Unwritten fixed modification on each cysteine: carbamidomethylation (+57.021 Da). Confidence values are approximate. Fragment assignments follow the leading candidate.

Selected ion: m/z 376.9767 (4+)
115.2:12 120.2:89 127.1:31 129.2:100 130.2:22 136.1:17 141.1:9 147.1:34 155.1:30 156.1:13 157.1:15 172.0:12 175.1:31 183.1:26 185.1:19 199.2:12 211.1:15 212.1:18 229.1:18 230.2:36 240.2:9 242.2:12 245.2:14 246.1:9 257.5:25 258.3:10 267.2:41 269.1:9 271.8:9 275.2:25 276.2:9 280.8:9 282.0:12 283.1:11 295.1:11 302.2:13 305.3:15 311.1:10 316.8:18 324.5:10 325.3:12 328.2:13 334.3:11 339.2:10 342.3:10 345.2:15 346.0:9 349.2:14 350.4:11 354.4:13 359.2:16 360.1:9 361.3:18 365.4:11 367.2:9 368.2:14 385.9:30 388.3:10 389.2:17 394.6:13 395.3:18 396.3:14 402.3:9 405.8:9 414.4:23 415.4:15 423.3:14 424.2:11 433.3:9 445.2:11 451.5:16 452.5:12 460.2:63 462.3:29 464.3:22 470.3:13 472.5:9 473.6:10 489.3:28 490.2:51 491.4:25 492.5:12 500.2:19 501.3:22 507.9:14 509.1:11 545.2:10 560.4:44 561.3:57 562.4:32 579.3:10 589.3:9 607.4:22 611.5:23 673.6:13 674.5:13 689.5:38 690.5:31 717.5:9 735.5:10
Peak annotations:
ion	m/z
y1	147.1
y2	275.2
y4	489.3
y5	560.4
y6	673.6
y7^2	385.9
y8^2	414.4
b3	395.3
b5	579.3
b7	735.5
b7^2	368.2
y1-18	129.2
a2	230.2
a3	367.2
Likeliest peptide: EQHLAVGPLALTKK
Assignment confidence: 99%
Other candidates: none close
Modified residues: none; Molecular formula: C68H117N19O19; Calculated mass: 1503.8773 Da; Precursor mass error: +0.3 ppm; Intensity explained: 21%; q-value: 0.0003; Precursor neutral mass: 1503.878 Da

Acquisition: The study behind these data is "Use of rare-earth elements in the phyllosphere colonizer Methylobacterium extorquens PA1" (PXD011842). Source organism: Methylorubrum extorquens PA1. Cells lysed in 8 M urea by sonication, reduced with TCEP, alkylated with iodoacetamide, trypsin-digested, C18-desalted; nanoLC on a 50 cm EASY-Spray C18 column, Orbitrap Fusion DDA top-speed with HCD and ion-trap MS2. Experimental condition: strain: PA1; material: bacterial cells. Proteins were proteolysed with trypsin. MS2 spectra: HCD, acquired on Orbitrap Fusion. Low-resolution MS/MS; allow 0.5 m/z on fragment masses.